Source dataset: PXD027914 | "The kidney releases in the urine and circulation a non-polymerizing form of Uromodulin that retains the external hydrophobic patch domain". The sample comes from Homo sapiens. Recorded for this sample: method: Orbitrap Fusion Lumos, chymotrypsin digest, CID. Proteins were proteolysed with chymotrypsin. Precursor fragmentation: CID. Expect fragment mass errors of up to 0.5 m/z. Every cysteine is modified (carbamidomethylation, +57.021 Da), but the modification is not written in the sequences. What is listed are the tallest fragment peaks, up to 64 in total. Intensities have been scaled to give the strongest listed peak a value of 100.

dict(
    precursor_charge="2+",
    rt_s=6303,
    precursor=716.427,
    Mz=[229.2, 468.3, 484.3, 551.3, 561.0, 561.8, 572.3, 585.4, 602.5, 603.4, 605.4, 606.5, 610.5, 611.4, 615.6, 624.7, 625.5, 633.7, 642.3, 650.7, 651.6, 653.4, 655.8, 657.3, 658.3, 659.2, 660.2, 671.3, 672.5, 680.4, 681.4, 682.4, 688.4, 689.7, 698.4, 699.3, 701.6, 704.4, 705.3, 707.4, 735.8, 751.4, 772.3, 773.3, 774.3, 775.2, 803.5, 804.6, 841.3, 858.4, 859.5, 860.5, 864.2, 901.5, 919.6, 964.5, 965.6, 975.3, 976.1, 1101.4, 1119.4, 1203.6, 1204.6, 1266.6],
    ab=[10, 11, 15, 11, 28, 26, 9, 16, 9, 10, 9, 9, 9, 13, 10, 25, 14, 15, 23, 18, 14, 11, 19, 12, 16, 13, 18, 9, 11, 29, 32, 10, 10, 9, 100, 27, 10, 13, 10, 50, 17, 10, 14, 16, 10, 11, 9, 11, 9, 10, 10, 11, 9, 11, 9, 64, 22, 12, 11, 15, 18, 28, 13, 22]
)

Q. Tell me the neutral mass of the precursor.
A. Take the m/z, subtract 1.00728, multiply what remains by 2, and you get 1430.839 Da.

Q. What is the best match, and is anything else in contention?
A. LLLQPWPRAQPL (0.99)

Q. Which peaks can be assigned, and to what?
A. [(229.2, "y_2+"), (681.4, "y_6+"), (964.5, "y_8+"), (603.4, "y_10++"), (468.3, "b_4+"), (751.4, "b_6+"), (1203.6, "b_10+"), (707.4, "precursor-H2O++"), (682.4, "y_6+ isotope"), (965.6, "y_8+ isotope"), (1204.6, "b_10+ isotope")]

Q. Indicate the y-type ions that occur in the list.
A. y2, y6, y8 and y10.

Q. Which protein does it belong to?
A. Transmembrane protein 132A (TMEM132A, Q24JP5), residues 82 to 93.

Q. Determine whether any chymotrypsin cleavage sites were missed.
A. Missed cleavages: 3; C-terminal to L1, L2 and L3.

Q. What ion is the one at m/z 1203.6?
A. The signal at m/z 1203.6 is annotated b_10+: the first 10 residues (LLLQPWPRAQ), charge 1+.